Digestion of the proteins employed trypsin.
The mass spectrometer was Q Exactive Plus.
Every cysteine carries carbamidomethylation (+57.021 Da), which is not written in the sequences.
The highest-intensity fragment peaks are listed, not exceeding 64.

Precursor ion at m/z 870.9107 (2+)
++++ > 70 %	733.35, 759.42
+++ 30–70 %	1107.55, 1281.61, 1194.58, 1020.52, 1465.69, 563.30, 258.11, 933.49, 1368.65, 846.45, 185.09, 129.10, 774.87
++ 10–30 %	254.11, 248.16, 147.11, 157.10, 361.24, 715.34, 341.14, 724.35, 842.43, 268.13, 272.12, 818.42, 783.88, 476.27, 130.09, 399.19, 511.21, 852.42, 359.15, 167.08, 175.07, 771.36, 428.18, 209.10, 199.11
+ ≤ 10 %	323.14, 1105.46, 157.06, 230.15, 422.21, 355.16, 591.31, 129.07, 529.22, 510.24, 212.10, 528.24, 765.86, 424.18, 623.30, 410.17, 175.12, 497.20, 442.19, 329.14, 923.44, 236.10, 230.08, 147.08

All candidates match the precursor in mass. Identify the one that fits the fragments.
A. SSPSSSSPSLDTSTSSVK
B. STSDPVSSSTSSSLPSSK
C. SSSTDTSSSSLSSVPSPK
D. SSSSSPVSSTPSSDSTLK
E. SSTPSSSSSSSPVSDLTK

Best fit: E

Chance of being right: 99%
What each peak is: 147.11 is y1+ | 248.16 is y2+ | 361.24 is y3+ | 476.27 is y4+ | 563.30 is y5+ | 759.42 is y7+ | 846.45 is y8+ | 933.49 is y9+ | 1020.52 is y10+ | 1107.55 is y11+ | 1194.58 is y12+ | 1281.61 is y13+ | 1368.65 is y14+ | 1465.69 is y15+ | 733.35 is y15++ | 783.88 is y16++ | 175.07 is b2+ | 129.10 is y1-H2O+ | 130.09 is y1-NH3+ | 230.15 is y2-H2O+ | 724.35 is y15-H2O++ | 774.87 is y16-H2O++ | 157.06 is b2-H2O+ | 258.11 is b3-H2O+ | 355.16 is b4-H2O+ | 442.19 is b5-H2O+ | 529.22 is b6-H2O+ | 147.08 is a2+ | 157.10 is internal PS-CO | 167.08 is internal PS-H2O | 185.09 is internal PS | 199.11 is internal TP | 254.11 is internal PSS-H2O | 272.12 is internal PSS | 359.15 is internal PSSS | 399.19 is internal PVSD